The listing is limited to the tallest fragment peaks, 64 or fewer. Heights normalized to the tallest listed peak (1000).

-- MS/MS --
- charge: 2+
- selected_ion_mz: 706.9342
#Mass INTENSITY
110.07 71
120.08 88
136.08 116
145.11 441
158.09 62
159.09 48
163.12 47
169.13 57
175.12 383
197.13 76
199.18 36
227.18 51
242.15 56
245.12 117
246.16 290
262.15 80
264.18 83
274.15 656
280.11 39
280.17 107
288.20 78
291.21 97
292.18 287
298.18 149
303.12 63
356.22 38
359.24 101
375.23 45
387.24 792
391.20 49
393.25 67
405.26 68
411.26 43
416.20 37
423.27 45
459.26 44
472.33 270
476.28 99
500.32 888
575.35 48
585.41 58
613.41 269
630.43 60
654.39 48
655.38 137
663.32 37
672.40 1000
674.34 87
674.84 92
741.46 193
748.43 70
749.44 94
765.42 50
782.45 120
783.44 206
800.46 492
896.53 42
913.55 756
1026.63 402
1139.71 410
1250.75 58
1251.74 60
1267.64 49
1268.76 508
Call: [+144.1021]-ELLLQPVTISR (prob. 99%)
Precursor mass error: +1.3 ppm
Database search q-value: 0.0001
Source protein: Actin-related protein 2/3 complex subunit 4 (Arpc4, P59999)
Protein positions: 45-55
Protein's organism: Mus musculus
Fragment matches:
175.12 → y1+
262.15 → y2+
375.23 → y3+
476.28 → y4+
575.35 → y5+
672.40 → y6+
800.46 → y7+
913.55 → y8+
1026.63 → y9+
1139.71 → y10+
274.15 → b1+
387.24 → b2+
500.32 → b3+
613.41 → b4+
741.46 → b5+
158.09 → y1-NH3+
245.12 → y2-NH3+
459.26 → y4-NH3+
654.39 → y6-H2O+
655.38 → y6-NH3+
782.45 → y7-H2O+
783.44 → y7-NH3+
896.53 → y8-NH3+
246.16 → a1+
359.24 → a2+
472.33 → a3+
585.41 → a4+
169.13 → int. PV-CO
197.13 → int. PV
199.18 → int. LL-CO
227.18 → int. LL
242.15 → int. LQ
280.17 → int. PVT-H2O
298.18 → int. PVT
411.26 → int. PVTI
145.11 → cleaved tag

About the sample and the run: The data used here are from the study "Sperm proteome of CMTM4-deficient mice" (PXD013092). The origin of the sample is Mus musculus. Recorded for this sample: material: sperm; itraq mix: Cmtm4 knockout and wild type. enzyme=trypsin. The data come from Q Exactive.